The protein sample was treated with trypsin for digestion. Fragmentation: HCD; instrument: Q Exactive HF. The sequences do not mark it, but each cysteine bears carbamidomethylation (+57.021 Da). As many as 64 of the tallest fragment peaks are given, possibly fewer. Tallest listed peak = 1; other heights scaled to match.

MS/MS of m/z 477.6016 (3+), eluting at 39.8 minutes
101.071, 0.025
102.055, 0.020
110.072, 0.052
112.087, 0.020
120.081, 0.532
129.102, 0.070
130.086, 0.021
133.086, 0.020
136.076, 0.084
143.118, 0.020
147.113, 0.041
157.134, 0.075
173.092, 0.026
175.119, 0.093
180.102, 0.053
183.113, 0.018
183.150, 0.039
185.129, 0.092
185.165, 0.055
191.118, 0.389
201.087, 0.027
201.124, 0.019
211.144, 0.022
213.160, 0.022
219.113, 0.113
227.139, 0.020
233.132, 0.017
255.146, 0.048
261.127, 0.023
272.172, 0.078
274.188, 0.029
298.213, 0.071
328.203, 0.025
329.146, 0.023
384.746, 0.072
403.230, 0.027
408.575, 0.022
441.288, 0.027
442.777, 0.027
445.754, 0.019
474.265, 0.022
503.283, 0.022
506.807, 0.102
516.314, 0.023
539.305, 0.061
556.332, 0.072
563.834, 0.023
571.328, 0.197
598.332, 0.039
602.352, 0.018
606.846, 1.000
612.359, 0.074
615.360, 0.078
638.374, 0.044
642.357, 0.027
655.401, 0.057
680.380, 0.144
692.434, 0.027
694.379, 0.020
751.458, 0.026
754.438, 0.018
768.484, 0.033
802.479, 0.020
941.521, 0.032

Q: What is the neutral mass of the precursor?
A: Evaluating 3 × (m/z − 1.00728) gives 1429.783 Da.

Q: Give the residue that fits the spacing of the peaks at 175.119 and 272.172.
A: Peak-to-peak difference 97.053; matches proline (P), residue mass 97.053.

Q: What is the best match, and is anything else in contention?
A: AFAEQIRPFVPR
Probability: 0.99

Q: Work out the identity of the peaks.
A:
101.071 → immonium Q
102.055 → immonium E
112.087 → immonium R-NH3
120.081 → immonium F
173.092 → int(AE-CO)
175.119 → y1
191.118 → a2
201.087 → int(AE)
219.113 → b2
255.146 → y2-NH3
272.172 → y2
329.146 → int(AEQ)
442.777 → y7++
506.807 → y8++
571.328 → y9++
598.332 → y5-NH3
606.846 → y10++
615.360 → y5
680.380 → y11++
754.438 → y6-NH3